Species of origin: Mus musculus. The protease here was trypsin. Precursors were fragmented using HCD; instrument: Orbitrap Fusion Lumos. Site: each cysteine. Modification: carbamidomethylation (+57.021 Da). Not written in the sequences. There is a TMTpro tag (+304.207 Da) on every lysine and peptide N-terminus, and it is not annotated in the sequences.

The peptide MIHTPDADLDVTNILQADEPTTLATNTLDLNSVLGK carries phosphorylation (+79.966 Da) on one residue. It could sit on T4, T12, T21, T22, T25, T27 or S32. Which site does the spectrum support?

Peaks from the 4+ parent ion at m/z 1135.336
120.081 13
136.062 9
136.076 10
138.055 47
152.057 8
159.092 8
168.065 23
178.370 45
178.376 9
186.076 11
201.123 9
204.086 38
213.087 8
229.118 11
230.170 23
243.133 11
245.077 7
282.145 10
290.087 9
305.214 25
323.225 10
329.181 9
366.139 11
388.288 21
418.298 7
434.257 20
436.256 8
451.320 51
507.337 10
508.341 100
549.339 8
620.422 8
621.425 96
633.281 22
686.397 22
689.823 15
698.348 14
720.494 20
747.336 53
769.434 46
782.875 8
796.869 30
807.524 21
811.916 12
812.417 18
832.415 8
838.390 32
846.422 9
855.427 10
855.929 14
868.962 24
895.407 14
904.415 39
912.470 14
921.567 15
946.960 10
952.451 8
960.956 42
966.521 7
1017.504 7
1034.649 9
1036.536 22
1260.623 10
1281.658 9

Site = T4; peptide = MIHT[Phospho]PDADLDVTNILQADEPTTLATNTLDLNSVLGK. b8++ at 633.281, b10++ at 747.336 and b11++ at 796.869 will fit T4 but will not fit T12. Take b10++ at 747.336, b13++ at 904.415 and b14++ at 960.956: this evidence fits T4 and not T21. The ions b10++ at 747.336, b13++ at 904.415 and b14++ at 960.956 fit T4 and not T22.

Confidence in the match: 99%
Peak assignments: 201.123 internal-VT, 213.087 internal-PD, 229.118 internal-DL, 245.077 internal-DE, 305.214 tag ion, 329.181 internal-TNI, 436.256 b1, 451.320 y1, 508.341 y2, 549.339 b2, 621.425 y3, 633.281 b8++, 686.397 b3, 689.823 b9++, 698.348 b10-H3PO4++, 720.494 y4, 747.336 b10++, 769.434 b4-H3PO4, 796.869 b11++, 807.524 y5, 838.390 b12-H2O++, 855.427 b13-H3PO4++, 855.929 b13-H3PO4++ iso1, 895.407 b13-H2O++, 904.415 b13++, 921.567 y6, 952.451 b14-NH3++, 960.956 b14++, 1017.504 b15++, 1034.649 y7